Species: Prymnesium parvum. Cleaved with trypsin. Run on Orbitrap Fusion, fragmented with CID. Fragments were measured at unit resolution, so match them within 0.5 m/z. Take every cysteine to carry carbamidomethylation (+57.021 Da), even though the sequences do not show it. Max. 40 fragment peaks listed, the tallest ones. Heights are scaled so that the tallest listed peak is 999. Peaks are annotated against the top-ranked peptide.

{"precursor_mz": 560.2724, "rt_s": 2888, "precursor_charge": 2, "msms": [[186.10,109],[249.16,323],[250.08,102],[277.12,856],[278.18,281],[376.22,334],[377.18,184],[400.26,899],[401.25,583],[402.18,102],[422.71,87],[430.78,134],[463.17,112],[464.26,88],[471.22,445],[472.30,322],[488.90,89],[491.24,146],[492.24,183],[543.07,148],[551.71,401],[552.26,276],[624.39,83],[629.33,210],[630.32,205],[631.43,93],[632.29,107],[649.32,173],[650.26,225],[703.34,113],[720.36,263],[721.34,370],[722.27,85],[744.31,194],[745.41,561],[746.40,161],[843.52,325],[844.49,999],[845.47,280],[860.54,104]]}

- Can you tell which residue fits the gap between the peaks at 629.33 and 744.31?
  The gap comes to 114.98. The residue that fits is aspartate (D), residue mass 115.03.

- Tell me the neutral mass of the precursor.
  It is 1118.530 Da, since (m/z − 1.00728) × 2 gives that value.

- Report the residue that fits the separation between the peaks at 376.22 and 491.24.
  Here the gap is 115.02, a match for aspartate (D) with its residue mass of 115.03.

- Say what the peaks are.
  400.26 (y4), 471.22 (y5), 629.33 (y7), 744.31 (y8), 843.52 (y9), 277.12 (b2), 376.22 (b3), 491.24 (b4), 649.32 (b6), 720.36 (b7), 249.16 (a2), 463.17 (a4), 551.71 (precursor-H2O^2)

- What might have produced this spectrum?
  FEVDASAPAGR
Confidence: 99%

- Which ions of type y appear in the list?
  y4, y5, y7, y8 and y9.